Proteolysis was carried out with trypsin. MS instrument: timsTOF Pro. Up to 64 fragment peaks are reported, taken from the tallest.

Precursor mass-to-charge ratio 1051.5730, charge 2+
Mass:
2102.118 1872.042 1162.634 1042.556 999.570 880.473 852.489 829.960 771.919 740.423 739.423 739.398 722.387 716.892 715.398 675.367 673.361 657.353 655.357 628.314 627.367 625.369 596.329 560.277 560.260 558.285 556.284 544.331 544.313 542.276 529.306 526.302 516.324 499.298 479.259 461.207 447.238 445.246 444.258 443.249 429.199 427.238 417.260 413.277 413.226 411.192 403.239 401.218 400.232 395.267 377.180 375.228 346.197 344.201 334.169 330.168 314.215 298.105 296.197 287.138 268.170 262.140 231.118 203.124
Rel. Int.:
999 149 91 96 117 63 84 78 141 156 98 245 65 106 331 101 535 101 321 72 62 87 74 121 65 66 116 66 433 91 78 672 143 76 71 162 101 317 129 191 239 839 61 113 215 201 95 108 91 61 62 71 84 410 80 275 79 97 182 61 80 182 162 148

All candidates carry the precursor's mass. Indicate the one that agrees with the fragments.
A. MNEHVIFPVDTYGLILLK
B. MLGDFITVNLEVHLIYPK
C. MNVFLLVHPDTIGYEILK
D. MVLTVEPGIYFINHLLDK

Option D. Counting the matched b and y ions gives 0 for A, 0 for B, 1 for C and 14 for D.

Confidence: 99%
Ions assigned:
  262.14 y2
  375.23 y3
  625.37 y5
  739.40 y6
  852.49 y7
  999.57 y8
  1162.63 y9
  715.40 y12++
  1872.04 y16
  231.12 b2
  344.20 b3
  445.25 b4
  544.31 b5
  673.36 b6
  722.39 y6-NH3
  427.24 b4-H2O
  526.30 b5-H2O
  655.36 b6-H2O
  203.12 a2
  516.32 a5
  1042.56 p-H2O++
  330.17 internal-TVE
  413.28 internal-VLTV
  443.25 internal-LTVE
  479.26 internal-HLLD